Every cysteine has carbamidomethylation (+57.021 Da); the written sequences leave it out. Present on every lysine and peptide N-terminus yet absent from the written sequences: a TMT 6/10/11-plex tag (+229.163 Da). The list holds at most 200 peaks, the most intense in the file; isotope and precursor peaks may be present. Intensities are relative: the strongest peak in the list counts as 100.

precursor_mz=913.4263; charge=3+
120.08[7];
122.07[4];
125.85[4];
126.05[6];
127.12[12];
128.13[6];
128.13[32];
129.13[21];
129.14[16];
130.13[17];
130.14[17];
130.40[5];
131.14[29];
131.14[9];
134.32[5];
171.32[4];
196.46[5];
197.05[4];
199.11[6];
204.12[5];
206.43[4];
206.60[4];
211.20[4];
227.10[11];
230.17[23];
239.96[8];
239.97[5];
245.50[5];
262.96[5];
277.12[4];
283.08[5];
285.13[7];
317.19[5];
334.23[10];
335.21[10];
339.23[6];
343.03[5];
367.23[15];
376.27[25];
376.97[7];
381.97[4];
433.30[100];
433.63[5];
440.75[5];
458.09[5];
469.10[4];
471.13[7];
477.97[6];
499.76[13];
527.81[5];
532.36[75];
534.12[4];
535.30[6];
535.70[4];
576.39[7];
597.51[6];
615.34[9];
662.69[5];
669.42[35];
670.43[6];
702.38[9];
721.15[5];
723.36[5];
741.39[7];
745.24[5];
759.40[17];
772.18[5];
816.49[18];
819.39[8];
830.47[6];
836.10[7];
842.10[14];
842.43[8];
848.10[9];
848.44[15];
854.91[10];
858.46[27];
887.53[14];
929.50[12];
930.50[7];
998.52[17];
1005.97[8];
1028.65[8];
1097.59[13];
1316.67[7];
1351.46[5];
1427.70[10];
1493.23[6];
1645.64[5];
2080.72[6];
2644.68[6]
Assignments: 120.08 [immonium F] | 127.12 [tag reporter] | 128.13 [tag reporter] | 128.13 [tag reporter] | 129.13 [tag reporter] | 129.14 [tag reporter] | 130.13 [tag reporter] | 130.14 [tag reporter] | 131.14 [tag reporter] | 131.14 [tag reporter] | 230.17 [intact tag] | 285.13 [internal-FH] | 335.21 [y4++] | 339.23 [a1] | 367.23 [b1] | 376.27 [y1] | 433.30 [y2] | 499.76 [b8-H3PO4++] | 532.36 [y3] | 615.34 [b3] | 669.42 [y4] | 670.43 [y4 isotope] | 702.38 [b4] | 723.36 [y12-H3PO4++] | 741.39 [b5-H2O] | 759.40 [b5] | 816.49 [y5] | 830.47 [a6] | 858.46 [b6] | 887.53 [y6] | 929.50 [b7] | 930.50 [b7 isotope] | 998.52 [b8-H3PO4] | 1097.59 [b9-H3PO4] | 1316.67 [y11-H3PO4]
Candidate: HTFSGVAS(ph)VES(ph)SSGEAFHVGK
ID confidence: 35%
Other possibilities: HTFSGVAS(ph)VESS(ph)SGEAFHVGK (35%); HTFSGVAS(ph)VESSS(ph)GEAFHVGK (30%)
Measured neutral mass: 2737.257 Da

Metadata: Sample source (organism): Homo sapiens. Recorded for this sample: material: cells; medium: IMDM with GlutaMAX and 10% fetal bovine serum; extract: pSer/pThr phosphopeptides (Ti4+-IMAC). The digestion used trypsin. Setup: Q Exactive Plus, HCD.